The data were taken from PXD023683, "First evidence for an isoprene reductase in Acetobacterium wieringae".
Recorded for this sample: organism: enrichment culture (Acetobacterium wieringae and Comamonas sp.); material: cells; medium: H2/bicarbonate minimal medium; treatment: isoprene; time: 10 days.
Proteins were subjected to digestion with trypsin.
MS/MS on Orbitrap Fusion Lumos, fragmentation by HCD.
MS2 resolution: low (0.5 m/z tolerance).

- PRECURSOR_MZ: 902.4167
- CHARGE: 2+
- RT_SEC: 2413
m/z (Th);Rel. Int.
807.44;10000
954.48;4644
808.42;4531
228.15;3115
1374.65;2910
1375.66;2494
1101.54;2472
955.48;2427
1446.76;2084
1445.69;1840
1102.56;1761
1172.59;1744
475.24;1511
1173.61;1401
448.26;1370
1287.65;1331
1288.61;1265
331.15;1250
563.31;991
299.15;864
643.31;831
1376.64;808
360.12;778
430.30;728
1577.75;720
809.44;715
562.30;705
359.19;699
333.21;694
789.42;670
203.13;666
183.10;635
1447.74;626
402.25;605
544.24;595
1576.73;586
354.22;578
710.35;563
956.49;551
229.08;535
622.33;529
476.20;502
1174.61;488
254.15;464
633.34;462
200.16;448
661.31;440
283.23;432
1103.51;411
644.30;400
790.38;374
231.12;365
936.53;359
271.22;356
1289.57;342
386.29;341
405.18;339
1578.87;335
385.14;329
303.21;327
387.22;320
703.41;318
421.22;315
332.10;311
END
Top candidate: GAVMASDAFFPFDDSVK [very strong]
Modified residues: none; Precursor mass error: +0.2 ppm; Intensity explained: 72%; Neutral mass: 1802.819 Da
Matched peaks:
| m/z | ion |
|---|---|
| 200.16 | a3 |
| 228.15 | b3 |
| 331.15 | a4 |
| 333.21 | y3 |
| 359.19 | b4 |
| 402.25 | a5 |
| 448.26 | y4 |
| 563.31 | y5 |
| 703.41 | b8 |
| 710.35 | y6 |
| 789.42 | y7-H2O |
| 807.44 | y7 |
| 808.42 | y7+i |
| 936.53 | y8-H2O |
| 954.48 | y8 |
| 955.48 | y8+i |
| 1101.54 | y9 |
| 1102.56 | y9+i |
| 1172.59 | y10 |
| 1173.61 | y10+i |
| 1287.65 | y11 |
| 1288.61 | y11+i |
| 1374.65 | y12 |
| 1375.66 | y12+i |
| 1445.69 | y13 |
| 1446.76 | y13+i |
| 1576.73 | y14 |